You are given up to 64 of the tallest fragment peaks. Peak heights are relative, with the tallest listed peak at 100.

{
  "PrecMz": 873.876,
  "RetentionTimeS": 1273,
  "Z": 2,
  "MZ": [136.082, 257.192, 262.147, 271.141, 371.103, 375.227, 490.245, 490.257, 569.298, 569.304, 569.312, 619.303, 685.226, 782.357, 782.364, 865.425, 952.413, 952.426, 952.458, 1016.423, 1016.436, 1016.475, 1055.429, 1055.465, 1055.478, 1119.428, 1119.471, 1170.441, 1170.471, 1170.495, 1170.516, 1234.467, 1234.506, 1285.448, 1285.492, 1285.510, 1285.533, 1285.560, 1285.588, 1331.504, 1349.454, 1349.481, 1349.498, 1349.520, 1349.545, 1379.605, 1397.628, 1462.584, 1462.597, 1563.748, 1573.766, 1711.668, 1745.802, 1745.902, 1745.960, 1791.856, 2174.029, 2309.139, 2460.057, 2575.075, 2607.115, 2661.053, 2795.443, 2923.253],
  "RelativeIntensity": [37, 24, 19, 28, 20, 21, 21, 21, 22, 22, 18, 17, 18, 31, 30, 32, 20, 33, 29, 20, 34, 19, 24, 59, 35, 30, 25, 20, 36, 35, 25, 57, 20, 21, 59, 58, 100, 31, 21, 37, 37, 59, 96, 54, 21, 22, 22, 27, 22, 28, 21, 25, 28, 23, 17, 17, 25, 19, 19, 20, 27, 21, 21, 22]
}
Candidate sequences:
#1 GLNLDDCSM[+15.9949]YEDISR - 99%
Mods: oxidation on M9
Chemical formula: C70H111N19O29S2
Theoretical neutral mass: 1745.7237 Da
Explained intensity: 24%
Protein's organism: Homo sapiens
Observed mass: 1745.737 Da
Ion assignments: y2 at 262.147 | y4 at 490.257 | y5 at 619.303 | y6 at 782.364 | y8 at 1016.436 | y9 at 1119.428 | y10 at 1234.467 | y11 at 1349.498 | y12 at 1462.584 | y10-CH4SO at 1170.471 | y11-CH4SO at 1285.492 | y11-H2O at 1331.504

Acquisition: The sample under study is from Homo sapiens. Sample conditions: run type: fraction series; strain: IHW09013; material: HLA-homozygous B lymphoblastoid cells; medium: RPMI with 15% fetal bovine serum and sodium pyruvate; extract: HLA-DQ-bound peptides (SPVL3 antibody affinity eluate); fraction: RP-HPLC fraction 23. Which protease was used? None; the peptides were measured undigested. Instrument: TripleTOF 5600.